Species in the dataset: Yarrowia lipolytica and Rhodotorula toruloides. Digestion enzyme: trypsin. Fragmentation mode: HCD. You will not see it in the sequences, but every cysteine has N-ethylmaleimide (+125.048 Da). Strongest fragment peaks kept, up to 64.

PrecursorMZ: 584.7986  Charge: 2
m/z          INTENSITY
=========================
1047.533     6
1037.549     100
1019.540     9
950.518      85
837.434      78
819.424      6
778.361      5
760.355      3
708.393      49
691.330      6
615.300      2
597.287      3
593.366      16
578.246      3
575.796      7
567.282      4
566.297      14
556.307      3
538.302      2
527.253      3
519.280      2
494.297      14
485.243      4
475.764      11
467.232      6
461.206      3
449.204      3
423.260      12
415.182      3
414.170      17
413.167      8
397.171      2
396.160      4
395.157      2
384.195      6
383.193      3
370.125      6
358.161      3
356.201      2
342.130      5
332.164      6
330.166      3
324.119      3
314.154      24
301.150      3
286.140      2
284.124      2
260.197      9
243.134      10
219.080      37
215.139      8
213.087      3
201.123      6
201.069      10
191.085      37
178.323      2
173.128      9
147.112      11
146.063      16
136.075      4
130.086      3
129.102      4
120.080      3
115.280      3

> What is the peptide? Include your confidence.
MSLEDVAYIK
How sure: secure

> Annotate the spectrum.
129.102	y(1)-18
130.086	y(1)-17
136.075	Y immonium
147.112	y(1)
173.128	int. SL-28
191.085	a(2)
201.069	b(2)-18
201.123	int. SL
215.139	int. LE-28
219.080	b(2)
243.134	int. LE
260.197	y(2)
286.140	int. DVA
314.154	b(3)-18
330.166	int. SLE
332.164	b(3)
358.161	int. LED
415.182	int. EDVA
423.260	y(3)
449.204	int. DVAY
461.206	b(4)
475.764	y(8)^2+
494.297	y(4)
519.280	y(9)^2+
575.796	parent-18^2+
593.366	y(5)
708.393	y(6)
819.424	y(7)-18
837.434	y(7)
950.518	y(8)
1019.540	y(9)-18
1037.549	y(9)

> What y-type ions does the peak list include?
y1, y2, y3, y4, y5, y6, y7, y8 and y9.

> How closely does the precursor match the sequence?
Error in ppm: -1.6 (calculated m/z 584.7996).

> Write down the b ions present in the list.
b2, b3 and b4.